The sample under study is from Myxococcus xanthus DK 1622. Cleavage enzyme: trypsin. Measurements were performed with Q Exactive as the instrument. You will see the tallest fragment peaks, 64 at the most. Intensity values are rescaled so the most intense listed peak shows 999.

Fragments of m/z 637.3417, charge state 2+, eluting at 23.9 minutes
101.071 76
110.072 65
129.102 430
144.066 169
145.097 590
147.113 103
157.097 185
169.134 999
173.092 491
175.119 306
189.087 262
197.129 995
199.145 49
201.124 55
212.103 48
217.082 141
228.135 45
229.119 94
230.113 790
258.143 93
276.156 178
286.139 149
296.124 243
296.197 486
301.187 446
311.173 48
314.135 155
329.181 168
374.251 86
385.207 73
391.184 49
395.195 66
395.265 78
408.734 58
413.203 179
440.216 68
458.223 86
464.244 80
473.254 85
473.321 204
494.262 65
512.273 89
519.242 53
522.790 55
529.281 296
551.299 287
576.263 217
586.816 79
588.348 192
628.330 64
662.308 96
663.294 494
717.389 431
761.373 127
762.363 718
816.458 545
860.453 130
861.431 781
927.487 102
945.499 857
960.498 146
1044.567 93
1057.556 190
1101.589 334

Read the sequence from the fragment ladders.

Precursor at m/z 637.3417 and 2+, hence neutral mass 1272.669 Da.

Here is the y series, read from the C-terminus and starting from water plus a proton (19.018):
y1 175.119: +156.101 = R
y3 374.251: +199.132 = a gap that may be A + K (this step gives no order)
y4 473.321: +99.070 = V
y5 588.348: +115.027 = D
y6 717.389: +129.041 = E
y7 816.458: +99.069 = V
y8 945.499: +129.041 = E
y9 1044.567: +99.068 = V
y10 1101.589: +57.022 = G
Difference between MH+ and the last y ion: 172.09 = a gap that may be A + T (this step gives no order)

b ions: N-terminus first, starting mass one proton (1.007):
b2 173.092: +172.085 = a gap that may be A + T (this step gives no order)
b3 230.113: +57.021 = G
b4 329.181: +99.068 = V
b5 458.223: +129.042 = E

What the steps support is {172.085}GVEVEDV{199.132}R; they leave the rest open.

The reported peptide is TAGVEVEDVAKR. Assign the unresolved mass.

- TA: calculated 172.085, observed 172.085
- AK: calculated 199.132, observed 199.132
Calculated mass 1272.667 Da; observed 1272.669 Da.

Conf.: confident, 99%
Labelled peaks:
  175.119 y(1)
  374.251 y(3)
  473.321 y(4)
  588.348 y(5)
  717.389 y(6)
  816.458 y(7)
  408.734 y(7)^2
  945.499 y(8)
  473.254 y(8)^2
  1044.567 y(9)
  522.790 y(9)^2
  1101.589 y(10)
  551.299 y(10)^2
  586.816 y(11)^2
  173.092 b(2)
  230.113 b(3)
  329.181 b(4)
  458.223 b(5)
  927.487 y(8)-H2O
  464.244 y(8)-H2O^2
  212.103 b(3)-H2O
  311.173 b(4)-H2O
  440.216 b(5)-H2O
  145.097 a(2)
  301.187 a(4)
  628.330 precursor-H2O^2
  228.135 int. AGV
  286.139 int. GVE
  385.207 int. GVEV